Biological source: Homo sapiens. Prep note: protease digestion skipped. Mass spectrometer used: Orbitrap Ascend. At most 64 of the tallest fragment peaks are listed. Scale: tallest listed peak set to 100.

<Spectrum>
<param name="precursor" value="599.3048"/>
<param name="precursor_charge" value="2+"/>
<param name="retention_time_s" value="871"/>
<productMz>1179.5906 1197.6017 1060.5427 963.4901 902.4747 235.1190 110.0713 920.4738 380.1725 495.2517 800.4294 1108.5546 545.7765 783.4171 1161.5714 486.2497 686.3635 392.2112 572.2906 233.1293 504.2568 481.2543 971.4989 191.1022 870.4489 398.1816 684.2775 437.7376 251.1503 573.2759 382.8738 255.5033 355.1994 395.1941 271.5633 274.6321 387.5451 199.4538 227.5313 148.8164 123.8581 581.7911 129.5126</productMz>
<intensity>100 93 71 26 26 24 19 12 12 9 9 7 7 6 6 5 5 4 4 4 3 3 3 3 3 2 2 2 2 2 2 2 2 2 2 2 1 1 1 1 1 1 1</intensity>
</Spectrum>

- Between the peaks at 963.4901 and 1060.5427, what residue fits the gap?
  gap=97.0526; residue=proline (P); residue mass=97.0528

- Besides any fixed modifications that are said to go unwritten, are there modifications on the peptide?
  The answer is no.

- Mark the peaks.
  110.0713	imm H
191.1022	y2
235.1190	b2
251.1503	internal-HL
380.1725	b3-H2O
395.1941	b7-H2O 2+
398.1816	b3
495.2517	b9-H2O 2+
504.2568	b9 2+
545.7765	b10-H2O 2+
800.4294	y8
920.4738	b8
963.4901	y9
1060.5427	y10
1108.5546	b10
1197.6017	parent

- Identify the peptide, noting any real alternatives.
  HPYGKSHLSTA [strong]

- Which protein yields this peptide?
  Zinc finger protein 703 (ZNF703, Q9H7S9), residues 546 to 556.

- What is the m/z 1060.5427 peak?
  At m/z 1060.5427: y10, corresponding to the last 10 residues (PYGKSHLSTA), charge 1+.

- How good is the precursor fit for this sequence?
  Theoretical m/z = 599.3042, thus error = +1.0 ppm.

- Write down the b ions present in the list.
  b2, b3, b8, b9 and b10.